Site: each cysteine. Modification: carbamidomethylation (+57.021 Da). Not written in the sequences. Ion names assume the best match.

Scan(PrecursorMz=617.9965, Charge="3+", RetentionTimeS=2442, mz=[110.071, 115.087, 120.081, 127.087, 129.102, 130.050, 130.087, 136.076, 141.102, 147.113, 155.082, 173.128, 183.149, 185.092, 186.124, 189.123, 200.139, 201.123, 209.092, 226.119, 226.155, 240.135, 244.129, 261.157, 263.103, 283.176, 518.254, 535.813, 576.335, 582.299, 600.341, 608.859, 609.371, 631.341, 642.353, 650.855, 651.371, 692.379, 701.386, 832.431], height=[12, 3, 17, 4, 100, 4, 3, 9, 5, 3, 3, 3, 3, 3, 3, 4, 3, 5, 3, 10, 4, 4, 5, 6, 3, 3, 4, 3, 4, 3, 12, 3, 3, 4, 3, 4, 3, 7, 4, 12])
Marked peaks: 189.123 y2 +LG | 155.082 b2 +GP | 576.335 b5 +RHK | 535.813 b10++ | 600.341 b11++ +E | 650.855 b12++ +T | 701.386 b13++ +T | 832.431 b15++ +FD | 642.353 b12-NH3++ | 692.379 b13-H2O++ | 127.087 a2 | 283.176 internal-KPG | 110.071 immonium H | 120.081 immonium F
Proposed sequence: GPRHKPGIVQETTFDLG - 0.90
Mods: none
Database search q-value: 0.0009
Neutral mass: 1850.968 Da
Order taken from the database: G1-P2, R3-K5, P6-Q10, F14-D15, L16-G17

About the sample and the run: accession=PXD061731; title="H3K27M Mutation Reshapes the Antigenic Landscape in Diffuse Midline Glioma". Origin (species): Homo sapiens. Recorded for this sample: strain: BT245; material: cells; genotype: H3K27M knockout (mutant H3F3A allele disrupted); health: diffuse midline glioma, H3K27-altered; treatment: untreated; medium: tumour stem medium; extract: HLA class I immunoprecipitation (W6/32). These are peptides measured without any protease digest. Acquired on Orbitrap Exploris 480 with HCD.